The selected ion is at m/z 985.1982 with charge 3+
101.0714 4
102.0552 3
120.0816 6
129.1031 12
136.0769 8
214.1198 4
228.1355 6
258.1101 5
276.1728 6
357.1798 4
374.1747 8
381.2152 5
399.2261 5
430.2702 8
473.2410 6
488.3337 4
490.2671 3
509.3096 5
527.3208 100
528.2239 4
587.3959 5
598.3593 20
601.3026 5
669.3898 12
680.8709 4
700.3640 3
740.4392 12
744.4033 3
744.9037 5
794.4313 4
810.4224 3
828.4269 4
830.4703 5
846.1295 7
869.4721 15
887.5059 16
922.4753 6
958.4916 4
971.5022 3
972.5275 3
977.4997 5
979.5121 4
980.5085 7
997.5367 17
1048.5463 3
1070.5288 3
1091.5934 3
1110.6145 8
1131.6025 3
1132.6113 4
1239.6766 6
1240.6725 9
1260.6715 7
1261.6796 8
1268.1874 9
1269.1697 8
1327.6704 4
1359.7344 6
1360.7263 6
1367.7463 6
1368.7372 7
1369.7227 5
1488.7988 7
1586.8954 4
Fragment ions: y4 = 430.2702 | y5 = 527.3208 | y6 = 598.3593 | y7 = 669.3898 | y8 = 740.4392 | y9 = 869.4721 | y10 = 997.5367 | y11 = 1110.6145 | y12 = 1239.6766 | y13 = 1367.7463 | b2 = 276.1728 | b4 = 488.3337 | b5 = 587.3959 | b8 = 887.5059 | b11 = 1260.6715 | b12 = 1359.7344 | b13^2 = 744.4033 | b14 = 1586.8954 | b16^2 = 922.4753 | y1-H2O = 129.1031 | y5-H2O = 509.3096 | y10-NH3 = 980.5085 | y10-H2O^2 = 490.2671 | parent-NH3^3 = 979.5121 | internal VN = 214.1198 | internal VQ = 228.1355 | internal QE = 258.1101 | internal EVQ = 357.1798 | internal EPF = 374.1747 | internal PPSV = 381.2152 | internal PFEV = 473.2410 | internal PFEVQ = 601.3026 | imm. Q = 101.0714 | imm. E = 102.0552 | imm. F = 120.0816 | b13^2 isotope = 744.9037 | y12 isotope = 1240.6725 | b11 isotope = 1261.6796 | b12 isotope = 1360.7263
Potential peptides: {"FKVLVNGEPFEVQVQEIQEAAAPPSVK": "99%"}
Elemental formula: C135H213N33O41 | Share of listed intensity explained: 76% | Bonds covered: 17 of 26 | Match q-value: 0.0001 | From protein: Glutaconyl-CoA decarboxylase (SAMN02745219_00415, A0A1M6BJZ0) | Neutral mass: 2952.573 Da

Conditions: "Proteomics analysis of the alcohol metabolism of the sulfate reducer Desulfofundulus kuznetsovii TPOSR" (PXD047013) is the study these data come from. Source species: Desulfofundulus sp. TPOSR. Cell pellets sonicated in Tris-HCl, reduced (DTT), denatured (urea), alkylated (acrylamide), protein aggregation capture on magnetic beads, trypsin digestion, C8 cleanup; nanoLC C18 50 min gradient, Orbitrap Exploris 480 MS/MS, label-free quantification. Sample conditions: strain: TPOSR (DSM 110707); genome: GCF_011393055.1; material: cells; treatment: lactate (20 mM) as electron donor; time: mid-exponential phase. The digest was prepared with trypsin. MS instrument: Orbitrap Exploris 480 | fragmentation: HCD.